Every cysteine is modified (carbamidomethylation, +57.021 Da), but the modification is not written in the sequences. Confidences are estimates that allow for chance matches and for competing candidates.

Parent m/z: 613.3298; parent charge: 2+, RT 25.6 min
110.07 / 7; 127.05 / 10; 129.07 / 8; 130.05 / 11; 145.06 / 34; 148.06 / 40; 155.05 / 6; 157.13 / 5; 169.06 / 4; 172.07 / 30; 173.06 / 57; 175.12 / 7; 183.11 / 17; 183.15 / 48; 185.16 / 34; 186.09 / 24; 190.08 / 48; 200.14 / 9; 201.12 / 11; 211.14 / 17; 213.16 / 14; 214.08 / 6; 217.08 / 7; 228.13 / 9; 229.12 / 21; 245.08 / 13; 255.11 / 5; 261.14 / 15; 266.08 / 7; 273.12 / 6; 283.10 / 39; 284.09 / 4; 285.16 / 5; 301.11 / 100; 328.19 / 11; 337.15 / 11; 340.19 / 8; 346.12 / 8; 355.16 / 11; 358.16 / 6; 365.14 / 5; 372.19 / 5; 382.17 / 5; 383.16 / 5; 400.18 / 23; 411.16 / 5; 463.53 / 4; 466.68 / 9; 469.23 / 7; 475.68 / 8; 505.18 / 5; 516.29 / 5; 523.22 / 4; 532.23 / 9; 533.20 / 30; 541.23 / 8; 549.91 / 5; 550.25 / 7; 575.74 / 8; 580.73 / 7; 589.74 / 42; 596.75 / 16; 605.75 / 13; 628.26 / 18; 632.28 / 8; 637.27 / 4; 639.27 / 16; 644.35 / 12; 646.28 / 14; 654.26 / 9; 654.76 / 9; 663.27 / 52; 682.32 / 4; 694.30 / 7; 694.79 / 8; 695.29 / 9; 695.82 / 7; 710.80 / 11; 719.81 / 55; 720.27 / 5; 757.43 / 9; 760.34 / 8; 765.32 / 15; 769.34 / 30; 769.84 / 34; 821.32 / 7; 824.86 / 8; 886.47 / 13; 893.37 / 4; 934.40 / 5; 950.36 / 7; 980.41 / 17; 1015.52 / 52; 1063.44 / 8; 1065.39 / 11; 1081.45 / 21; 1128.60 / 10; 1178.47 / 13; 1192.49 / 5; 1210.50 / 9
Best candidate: PIEELQNVQR - fairly confident, 90%
Share of listed intensity explained: 12%; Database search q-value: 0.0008; Order not shown by the fragments: N7-Q9
Fragment annotation:
- 175.12: y(1)
- 183.15: a(2)
- 211.14: b(2)
- 340.19: b(3)
- 469.23: b(4)
- 516.29: y(4)
- 644.35: y(5)
- 757.43: y(6)
- 886.47: y(7)
- 1015.52: y(8)
- 1128.60: y(9)

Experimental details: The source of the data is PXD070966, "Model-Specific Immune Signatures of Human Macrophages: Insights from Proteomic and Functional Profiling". Source species: Homo sapiens. Sample conditions: material: PBMC-derived macrophages; treatment: IFN-gamma; dose: 10 ng/mL; time: 48 h; medium: RPMI-1640 with 5% human serum and M-CSF. The protease used was trypsin. The peptide ions were fragmented by HCD; the mass spectrometer was Orbitrap Exploris 480.